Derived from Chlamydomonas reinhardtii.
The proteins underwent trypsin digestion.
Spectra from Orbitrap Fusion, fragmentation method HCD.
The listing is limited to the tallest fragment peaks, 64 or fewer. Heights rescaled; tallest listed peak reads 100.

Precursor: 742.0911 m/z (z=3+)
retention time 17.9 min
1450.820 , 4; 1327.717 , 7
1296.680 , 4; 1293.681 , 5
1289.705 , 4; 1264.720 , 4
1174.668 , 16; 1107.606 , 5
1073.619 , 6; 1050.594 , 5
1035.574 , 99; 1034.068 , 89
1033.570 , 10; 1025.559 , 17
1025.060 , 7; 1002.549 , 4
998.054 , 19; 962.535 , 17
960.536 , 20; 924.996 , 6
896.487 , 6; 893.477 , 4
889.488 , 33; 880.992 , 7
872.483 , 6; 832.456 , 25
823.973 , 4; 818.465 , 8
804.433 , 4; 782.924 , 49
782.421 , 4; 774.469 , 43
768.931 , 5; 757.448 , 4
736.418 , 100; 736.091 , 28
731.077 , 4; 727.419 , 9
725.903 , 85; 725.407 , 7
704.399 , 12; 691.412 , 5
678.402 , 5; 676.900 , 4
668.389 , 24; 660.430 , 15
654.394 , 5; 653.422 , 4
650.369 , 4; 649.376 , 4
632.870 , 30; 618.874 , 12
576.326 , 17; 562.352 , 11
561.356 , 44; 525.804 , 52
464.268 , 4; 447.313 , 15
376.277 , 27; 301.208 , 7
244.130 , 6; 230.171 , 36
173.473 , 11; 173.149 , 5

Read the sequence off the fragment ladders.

The precursor m/z of 742.0911 at charge 3+ translates to a neutral mass of 2223.251 Da.

From a start of water plus a proton (19.018), the y ions read from the C-terminal end:
y1 376.277: +357.259 = K(+229.16)
y2 447.313: +71.036 = A
y3 561.356: +114.043 = N
y4 660.430: +99.074 = V
y5 774.469: +114.039 = N
y6 889.488: +115.019 = D
y7 960.536: +71.048 = A
y8 1073.619: +113.083 = L/I
y9 1174.668: +101.049 = T
y10 1289.705: +115.037 = D
From the last y ion to the intact peptide (MH+): 934.55 = a stretch that the mass alone does not identify

b ions: N-terminus first, starting mass one proton (1.007):
b1 301.208: +300.201 = A with the terminal +229.16
b2 464.268: +163.060 = Y
b? 1050.594: +586.326 = a stretch that the mass alone does not identify
b? 1264.720: +214.126 = a gap (could be L/I + T, in either order)

Joining the ladders at b 464.268 and y 1289.705: 471.29 = a gap (could be K(+229.16) + N, in either order)

These singly charged ions give only part of the sequence: [TMT6plex]-AY[471.29 Da]DTLADNVNAK[TMT6plex]. L stands for leucine or isoleucine, which have the same mass.

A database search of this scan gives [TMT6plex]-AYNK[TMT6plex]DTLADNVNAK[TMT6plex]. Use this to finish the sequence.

471.29: NK[TMT6plex], 471.301 by calculation
Its calculated mass is 2223.247 Da, and the precursor gives 2223.251.

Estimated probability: 99%
Peak annotations:
376.277,y1
447.313,y2
561.356,y3
660.430,y4
774.469,y5
889.488,y6
960.536,y7
1073.619,y8
1174.668,y9
1289.705,y10
823.973,y11(2+)
880.992,y12(2+)
962.535,y13(2+)
301.208,b1
464.268,b2
1050.594,b5
525.804,b5(2+)
576.326,b6(2+)
1264.720,b7
632.870,b7(2+)
668.389,b8(2+)
1450.820,b9
725.903,b9(2+)
782.924,b10(2+)
832.456,b11(2+)
924.996,b13(2+)
757.448,y5-NH3
872.483,y6-NH3
1033.570,b5-NH3
736.091,p-H2O(3+)
736.418,p-NH3(3+)
230.171,whole tag